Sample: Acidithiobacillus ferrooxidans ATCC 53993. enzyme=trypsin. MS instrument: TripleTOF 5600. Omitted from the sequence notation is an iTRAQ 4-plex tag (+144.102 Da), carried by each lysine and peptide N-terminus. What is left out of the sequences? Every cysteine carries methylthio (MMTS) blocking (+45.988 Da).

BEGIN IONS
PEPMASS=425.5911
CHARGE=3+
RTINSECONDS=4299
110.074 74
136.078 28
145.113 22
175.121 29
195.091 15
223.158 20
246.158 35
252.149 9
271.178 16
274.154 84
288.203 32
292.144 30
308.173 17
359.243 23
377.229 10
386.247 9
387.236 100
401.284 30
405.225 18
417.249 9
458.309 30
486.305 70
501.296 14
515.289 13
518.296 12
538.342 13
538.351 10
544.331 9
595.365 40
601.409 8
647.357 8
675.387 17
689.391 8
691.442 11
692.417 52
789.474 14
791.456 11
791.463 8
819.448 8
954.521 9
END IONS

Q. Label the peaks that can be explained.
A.
175.12 y1
288.20 y2
401.28 y3
538.34 y4
595.37 y5
692.42 y6
789.47 y7
274.15 b1
387.24 b2
486.31 b3
271.18 y2-NH3
675.39 y6-NH3
246.16 a1
359.24 a2
458.31 a3
308.17 GHI internal
405.23 PGHI internal

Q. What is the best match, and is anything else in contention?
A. ELVPPGHILR
Est. probability: 99%

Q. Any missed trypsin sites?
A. No missed cleavages.

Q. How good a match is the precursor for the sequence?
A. The error is -8.9 ppm relative to the theoretical m/z of 425.5949.